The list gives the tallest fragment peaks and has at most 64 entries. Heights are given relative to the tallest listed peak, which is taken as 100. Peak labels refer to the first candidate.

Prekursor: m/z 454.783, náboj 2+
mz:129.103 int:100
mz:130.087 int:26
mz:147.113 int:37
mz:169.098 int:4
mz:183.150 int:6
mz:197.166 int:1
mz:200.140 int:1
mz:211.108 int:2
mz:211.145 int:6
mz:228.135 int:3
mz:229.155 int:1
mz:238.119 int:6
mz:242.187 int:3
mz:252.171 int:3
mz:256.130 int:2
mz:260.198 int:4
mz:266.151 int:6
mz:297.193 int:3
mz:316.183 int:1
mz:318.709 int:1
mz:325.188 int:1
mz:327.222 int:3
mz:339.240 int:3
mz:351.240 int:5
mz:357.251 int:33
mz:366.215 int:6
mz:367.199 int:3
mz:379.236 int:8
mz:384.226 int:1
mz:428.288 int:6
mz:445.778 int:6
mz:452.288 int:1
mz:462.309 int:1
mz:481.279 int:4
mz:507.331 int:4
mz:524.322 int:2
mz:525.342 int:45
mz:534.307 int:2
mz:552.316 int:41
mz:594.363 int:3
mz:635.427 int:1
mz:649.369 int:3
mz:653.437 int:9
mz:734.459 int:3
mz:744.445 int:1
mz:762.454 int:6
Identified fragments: 147.11: y(1) +K, 260.20: y(2) +I, 357.25: y(3) +P, 428.29: y(4) +A, 525.34: y(5) +P, 653.44: y(6) +K, 327.22: y(6)++, 256.13: b(2) +[+27.9949]-NL, 384.23: b(3) +K, 481.28: b(4) +P, 552.32: b(5) +A, 649.37: b(6) +P, 325.19: b(6)++, 762.45: b(7) +I, 129.10: y(1)-H2O, 130.09: y(1)-NH3, 242.19: y(2)-H2O, 339.24: y(3)-H2O, 318.71: y(6)-NH3++, 238.12: b(2)-H2O, 366.22: b(3)-H2O, 367.20: b(3)-NH3, 534.31: b(5)-H2O, 316.18: b(6)-H2O++, 744.45: b(7)-H2O, 228.14: a(2), 524.32: a(5), 734.46: a(7), 445.78: prec-H2O++, 169.10: PA internal, 183.15: PI-CO internal, 211.15: PI internal, 266.15: PAP internal, 297.19: KPA internal, 379.24: PAPI internal
Ranked matches: {"[+27.9949]-NLKPAPIK": "90%"}
Chemical formula: C42H73N11O11; Share of listed intensity explained: 94%; Protein match: Pregnancy zone protein (Pzp, Q61838); Protein positions: 1460-1467; Organism: Mus musculus

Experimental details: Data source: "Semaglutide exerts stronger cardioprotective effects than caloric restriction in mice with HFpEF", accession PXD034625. The biological source of the sample is Mus musculus. Conditions of this sample: material: blood plasma. Digest: trypsin. Peptides were fragmented with HCD.